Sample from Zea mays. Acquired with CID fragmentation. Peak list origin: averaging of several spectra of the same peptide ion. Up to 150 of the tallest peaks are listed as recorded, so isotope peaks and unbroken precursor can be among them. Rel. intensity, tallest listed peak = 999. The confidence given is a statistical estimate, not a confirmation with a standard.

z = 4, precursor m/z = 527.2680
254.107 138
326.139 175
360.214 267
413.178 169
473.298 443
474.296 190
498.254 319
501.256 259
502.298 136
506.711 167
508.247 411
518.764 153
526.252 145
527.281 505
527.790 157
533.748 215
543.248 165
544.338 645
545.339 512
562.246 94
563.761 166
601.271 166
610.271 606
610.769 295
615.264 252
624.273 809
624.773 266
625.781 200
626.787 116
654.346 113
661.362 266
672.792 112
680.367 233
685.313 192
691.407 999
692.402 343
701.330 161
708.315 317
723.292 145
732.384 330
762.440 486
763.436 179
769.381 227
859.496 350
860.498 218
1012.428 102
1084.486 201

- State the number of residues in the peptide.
  19 residues in total.

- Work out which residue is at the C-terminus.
  The residue is lysine (K).

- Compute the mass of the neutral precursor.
  That works out to 2105.043 Da: (m/z − 1.00728) × 4.

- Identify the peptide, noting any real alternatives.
  HSTSIKDEEGYPAFALVNK [99%]

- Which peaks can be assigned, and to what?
  326.139 b3, 360.214 y3, 413.178 b4, 473.298 y4, 474.296 y4 isotope, 508.247 b5-H2O, 533.748 b10-H2O²⁺, 544.338 y5, 615.264 b11-H2O²⁺, 624.273 b11²⁺, 624.773 b11²⁺ isotope, 654.346 b6, 672.792 b12²⁺, 691.407 y6, 692.402 y6 isotope, 708.315 b13²⁺, 762.440 y7, 763.436 y7 isotope, 769.381 b7, 859.496 y8, 860.498 y8 isotope, 1084.486 b10

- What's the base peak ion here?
  m/z 691.407 is due to y6, that is, the last 6 residues (FALVNK), charge 1+.

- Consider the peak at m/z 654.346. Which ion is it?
  The peak at m/z 654.346 is the ion b6, which here means the first 6 residues (HSTSIK), charge 1+.

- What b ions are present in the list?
  b3, b4, b6, b7, b10, b11, b12 and b13.

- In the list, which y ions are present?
  y3, y4, y5, y6, y7 and y8.